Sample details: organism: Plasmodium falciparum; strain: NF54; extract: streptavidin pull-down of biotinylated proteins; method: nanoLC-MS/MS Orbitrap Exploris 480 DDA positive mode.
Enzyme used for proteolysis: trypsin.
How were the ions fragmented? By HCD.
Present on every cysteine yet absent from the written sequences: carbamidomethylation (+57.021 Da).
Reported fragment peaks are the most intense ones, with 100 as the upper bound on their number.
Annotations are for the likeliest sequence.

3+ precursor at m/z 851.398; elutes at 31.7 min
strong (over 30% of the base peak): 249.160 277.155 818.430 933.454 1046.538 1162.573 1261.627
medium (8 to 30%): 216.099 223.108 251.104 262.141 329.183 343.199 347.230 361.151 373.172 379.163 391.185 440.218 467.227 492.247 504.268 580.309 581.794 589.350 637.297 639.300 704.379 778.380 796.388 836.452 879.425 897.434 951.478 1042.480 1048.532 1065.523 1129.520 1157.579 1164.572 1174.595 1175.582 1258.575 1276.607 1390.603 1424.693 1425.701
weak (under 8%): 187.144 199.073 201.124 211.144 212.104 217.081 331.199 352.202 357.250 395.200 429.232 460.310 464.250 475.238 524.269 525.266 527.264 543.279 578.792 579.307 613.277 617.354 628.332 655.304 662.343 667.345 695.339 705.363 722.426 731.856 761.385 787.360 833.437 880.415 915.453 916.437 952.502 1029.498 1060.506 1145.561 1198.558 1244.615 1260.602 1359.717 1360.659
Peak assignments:
  347.230 y3 +SLK
  460.310 y4 +L
  836.452 y7 +DNF
  951.478 y8 +D
  1065.523 y9 +N
  1162.573 y10 +P
  581.794 y10++
  1276.607 y11 +N
  352.202 b3 +TIH
  467.227 b4 +D
  580.309 b5 +L
  667.345 b6 +S
  796.388 b7 +E
  897.434 b8 +T
  1060.506 b9 +Y
  1390.603 b12 +SEN
  818.430 y7-H2O
  933.454 y8-H2O
  524.269 y9-H2O++
  1145.561 y10-NH3
  778.380 b7-H2O
  879.425 b8-H2O
  440.218 b8-H2O++
  1042.480 b9-H2O
  1129.520 b10-H2O
  1258.575 b11-H2O
  187.144 a2
Candidate sequences:
#1 TIHDLSETYSENPNDDNFLSLK - 99%
Modifications: none
Chemical formula: C110H166N28O42
Theoretical neutral mass: 2551.1714 Da
Backbone bonds with an ion: 14 of 21
Observed mass: 2551.172 Da
Termini: one end was not made by the enzyme
Order not fixed by the main ion series: T1-H3, S10-E11, D16-F18, S20-K22